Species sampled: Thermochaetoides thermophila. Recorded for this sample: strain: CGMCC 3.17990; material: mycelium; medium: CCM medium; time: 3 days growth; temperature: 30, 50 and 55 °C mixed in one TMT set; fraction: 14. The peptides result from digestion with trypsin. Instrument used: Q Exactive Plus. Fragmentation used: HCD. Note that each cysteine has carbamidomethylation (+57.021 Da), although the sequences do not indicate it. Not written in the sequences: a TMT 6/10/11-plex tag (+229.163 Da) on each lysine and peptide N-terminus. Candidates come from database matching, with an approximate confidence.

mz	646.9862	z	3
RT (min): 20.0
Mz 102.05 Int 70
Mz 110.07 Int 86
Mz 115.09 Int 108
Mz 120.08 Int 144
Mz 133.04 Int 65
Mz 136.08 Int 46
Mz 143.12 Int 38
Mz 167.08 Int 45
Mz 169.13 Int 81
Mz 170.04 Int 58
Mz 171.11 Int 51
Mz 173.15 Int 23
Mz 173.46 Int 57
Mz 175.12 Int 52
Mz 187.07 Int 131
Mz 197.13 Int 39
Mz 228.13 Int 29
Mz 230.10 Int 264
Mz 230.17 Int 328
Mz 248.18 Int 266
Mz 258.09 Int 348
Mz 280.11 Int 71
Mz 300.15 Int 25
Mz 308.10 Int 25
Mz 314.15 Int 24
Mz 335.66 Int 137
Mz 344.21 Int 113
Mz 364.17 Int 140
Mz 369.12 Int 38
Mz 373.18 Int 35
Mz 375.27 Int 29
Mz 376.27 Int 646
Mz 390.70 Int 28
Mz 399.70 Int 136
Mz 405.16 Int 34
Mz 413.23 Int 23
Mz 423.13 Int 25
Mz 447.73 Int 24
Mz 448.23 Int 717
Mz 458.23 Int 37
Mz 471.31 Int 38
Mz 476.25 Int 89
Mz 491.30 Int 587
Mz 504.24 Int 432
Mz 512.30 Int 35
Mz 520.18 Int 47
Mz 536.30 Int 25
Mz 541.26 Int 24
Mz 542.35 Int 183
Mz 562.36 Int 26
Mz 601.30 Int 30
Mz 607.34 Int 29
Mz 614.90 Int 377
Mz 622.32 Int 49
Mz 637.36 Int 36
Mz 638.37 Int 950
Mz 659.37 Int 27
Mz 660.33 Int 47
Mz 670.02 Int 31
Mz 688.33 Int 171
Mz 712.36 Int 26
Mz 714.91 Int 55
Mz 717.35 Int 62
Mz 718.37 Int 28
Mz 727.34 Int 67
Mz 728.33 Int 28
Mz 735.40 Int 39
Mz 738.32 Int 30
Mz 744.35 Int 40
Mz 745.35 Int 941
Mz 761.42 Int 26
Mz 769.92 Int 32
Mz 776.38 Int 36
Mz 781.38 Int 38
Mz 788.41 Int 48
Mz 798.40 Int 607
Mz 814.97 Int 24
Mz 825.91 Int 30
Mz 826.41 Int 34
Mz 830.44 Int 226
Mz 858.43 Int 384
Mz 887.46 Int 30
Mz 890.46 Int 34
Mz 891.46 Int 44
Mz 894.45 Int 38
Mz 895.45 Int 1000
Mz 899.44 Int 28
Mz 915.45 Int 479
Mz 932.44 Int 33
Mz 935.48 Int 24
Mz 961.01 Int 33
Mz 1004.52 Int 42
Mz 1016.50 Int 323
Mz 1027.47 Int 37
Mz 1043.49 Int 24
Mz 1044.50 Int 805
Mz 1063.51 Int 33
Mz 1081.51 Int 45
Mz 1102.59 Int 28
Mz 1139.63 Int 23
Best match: NCPSGLGEPCFDK, probability 0.99
Modified residues: only the fixed ones | Calculated mass: 1937.9381 Da | Backbone bonds with an ion: 12 of 12 | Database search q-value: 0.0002 | Organism: Chaetomium thermophilum | Order taken from the database: none
Matched peaks: [(376.27, "y1"), (491.30, "y2"), (638.37, "y3"), (798.40, "y4"), (399.70, "y4++"), (895.45, "y5"), (448.23, "y5++"), (1081.51, "y7"), (541.26, "y7++"), (344.21, "b1"), (504.24, "b2"), (601.30, "b3"), (688.33, "b4"), (745.35, "b5"), (858.43, "b6"), (915.45, "b7"), (1044.50, "b8"), (781.38, "y4-NH3"), (390.70, "y4-H2O++"), (1063.51, "y7-H2O"), (727.34, "b5-H2O"), (1027.47, "b8-NH3"), (476.25, "a2"), (660.33, "a4"), (717.35, "a5"), (830.44, "a6"), (887.46, "a7"), (1016.50, "a8"), (143.12, "GL-CO internal"), (171.11, "GL internal"), (187.07, "GE internal"), (228.13, "GLG internal"), (230.10, "CP-CO internal"), (258.09, "CP internal"), (280.11, "CF-CO internal"), (300.15, "LGE internal"), (308.10, "CF internal"), (405.16, "PCF internal"), (423.13, "CFD internal"), (520.18, "PCFD internal"), (102.05, "Imm-E"), (120.08, "Imm-F"), (133.04, "Imm-C(cam)"), (230.17, "whole tag")]